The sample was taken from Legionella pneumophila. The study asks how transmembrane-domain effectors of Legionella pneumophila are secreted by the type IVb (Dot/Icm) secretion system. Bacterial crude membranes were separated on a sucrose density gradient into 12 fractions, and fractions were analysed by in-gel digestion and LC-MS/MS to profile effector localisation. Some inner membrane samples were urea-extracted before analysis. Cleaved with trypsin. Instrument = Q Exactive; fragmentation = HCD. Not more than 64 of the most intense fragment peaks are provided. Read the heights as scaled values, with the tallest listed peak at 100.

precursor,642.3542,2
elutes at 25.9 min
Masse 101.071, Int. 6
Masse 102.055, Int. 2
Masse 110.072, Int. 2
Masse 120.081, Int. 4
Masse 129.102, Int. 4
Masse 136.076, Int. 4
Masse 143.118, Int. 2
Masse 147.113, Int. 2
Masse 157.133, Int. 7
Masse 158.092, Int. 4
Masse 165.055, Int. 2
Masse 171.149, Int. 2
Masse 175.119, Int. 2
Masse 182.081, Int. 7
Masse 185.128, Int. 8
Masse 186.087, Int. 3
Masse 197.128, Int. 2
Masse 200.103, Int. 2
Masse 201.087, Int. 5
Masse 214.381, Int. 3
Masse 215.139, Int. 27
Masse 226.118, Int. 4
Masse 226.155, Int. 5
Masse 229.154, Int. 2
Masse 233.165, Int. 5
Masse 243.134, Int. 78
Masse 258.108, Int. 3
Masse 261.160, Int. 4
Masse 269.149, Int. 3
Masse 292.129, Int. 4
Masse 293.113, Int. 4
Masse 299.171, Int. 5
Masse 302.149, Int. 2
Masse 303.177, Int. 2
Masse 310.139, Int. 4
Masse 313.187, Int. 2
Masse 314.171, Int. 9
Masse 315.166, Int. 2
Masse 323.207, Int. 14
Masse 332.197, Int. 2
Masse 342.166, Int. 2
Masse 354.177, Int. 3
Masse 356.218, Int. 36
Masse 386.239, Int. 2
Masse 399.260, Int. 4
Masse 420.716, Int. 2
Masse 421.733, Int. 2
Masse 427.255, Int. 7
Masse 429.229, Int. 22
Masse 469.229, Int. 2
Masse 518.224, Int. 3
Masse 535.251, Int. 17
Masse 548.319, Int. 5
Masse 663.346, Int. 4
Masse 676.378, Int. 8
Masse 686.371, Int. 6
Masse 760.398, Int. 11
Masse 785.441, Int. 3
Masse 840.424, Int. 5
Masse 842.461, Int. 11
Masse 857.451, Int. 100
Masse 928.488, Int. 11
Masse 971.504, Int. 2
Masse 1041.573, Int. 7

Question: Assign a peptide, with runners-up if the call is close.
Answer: IELAPPKPQQY
Confidence: near certain, 99%
Other contenders: none in contention

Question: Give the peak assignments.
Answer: y7 857.45, b2 243.13, b3 356.22, a2 215.14, y7²⁺ 429.23, y4 535.25, internal PPK 323.21, y6 760.40, y8 928.49, internal ELA 314.17, internal PPKPQQ 676.38, internal LA 185.13, y9 1041.57, internal LA-CO 157.13, b4 427.26, y1 182.08, immonium Q 101.07, internal PPKPQ 548.32, y7-NH3 840.42, internal PK 226.16, y2-NH3 293.11, y2-H2O 292.13, y2 310.14, a4 399.26, immonium Y 136.08, internal PQ 226.12, y5 663.35, internal PQQ 354.18, y4-NH3 518.22, y7-NH3²⁺ 420.72, immonium E 102.06

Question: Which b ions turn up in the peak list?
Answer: b2, b3 and b4.

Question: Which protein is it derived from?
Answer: DUF58 domain-containing protein (NCTC12000_03056, A0A378K935), residues 226 to 236 (shared; other genes: 4).

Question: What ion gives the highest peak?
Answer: The peak at m/z 857.451 is the ion y7, which here means the last 7 residues (PPKPQQY), charge 1+.

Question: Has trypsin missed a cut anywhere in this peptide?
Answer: None were missed.